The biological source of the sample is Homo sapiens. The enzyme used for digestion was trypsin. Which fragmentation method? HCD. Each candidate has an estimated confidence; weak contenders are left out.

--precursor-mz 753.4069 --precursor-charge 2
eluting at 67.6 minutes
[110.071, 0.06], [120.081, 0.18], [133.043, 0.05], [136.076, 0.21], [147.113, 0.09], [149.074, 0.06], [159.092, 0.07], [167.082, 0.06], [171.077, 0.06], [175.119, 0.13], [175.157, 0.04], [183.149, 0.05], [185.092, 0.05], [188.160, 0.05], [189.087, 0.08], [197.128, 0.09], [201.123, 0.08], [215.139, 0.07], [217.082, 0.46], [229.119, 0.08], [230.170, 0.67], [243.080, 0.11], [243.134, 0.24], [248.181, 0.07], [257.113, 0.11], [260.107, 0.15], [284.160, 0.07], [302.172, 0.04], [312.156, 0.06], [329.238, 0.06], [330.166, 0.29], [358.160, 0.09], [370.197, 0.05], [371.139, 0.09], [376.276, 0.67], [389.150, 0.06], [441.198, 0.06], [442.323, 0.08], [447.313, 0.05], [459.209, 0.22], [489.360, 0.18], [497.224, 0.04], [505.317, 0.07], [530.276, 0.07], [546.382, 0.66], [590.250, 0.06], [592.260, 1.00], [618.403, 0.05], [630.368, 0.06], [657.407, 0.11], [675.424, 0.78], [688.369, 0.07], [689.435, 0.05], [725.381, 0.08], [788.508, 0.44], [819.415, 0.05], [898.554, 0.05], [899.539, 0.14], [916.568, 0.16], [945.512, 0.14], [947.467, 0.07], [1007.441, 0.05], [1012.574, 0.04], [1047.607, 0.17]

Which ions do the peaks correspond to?
376.276 y1+ +K[TMT6plex] | 489.360 y2+ +L | 546.382 y3+ +G | 675.424 y4+ +E | 788.508 y5+ +I | 916.568 y6+ +Q | 1047.607 y7+ +M | 217.082 b2+ +TD | 330.166 b3+ +L | 459.209 b4+ +E | 590.250 b5+ +M | 898.554 y6-H2O+ | 899.539 y6-NH3+ | 312.156 b3-H2O+ | 441.198 b4-H2O+ | 189.087 a2+ | 302.172 a3+ | 201.123 internal DL-CO | 215.139 internal LE-CO | 229.119 internal DL | 243.134 internal LE | 260.107 internal MQ | 358.160 internal DLE | 371.139 internal EMQ-H2O | 389.150 internal EMQ | 230.170 whole tag

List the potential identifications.
TDLEMQIEGLK[TMT6plex]
Assignment confidence: high

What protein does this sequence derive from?
Keratin, type I cytoskeletal 16 (KRT16, P08779), residues 235 to 245; it is shared, with other genes numbering 1.

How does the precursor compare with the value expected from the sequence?
Referenced to the computed m/z of 753.4078, the error is -1.2 ppm.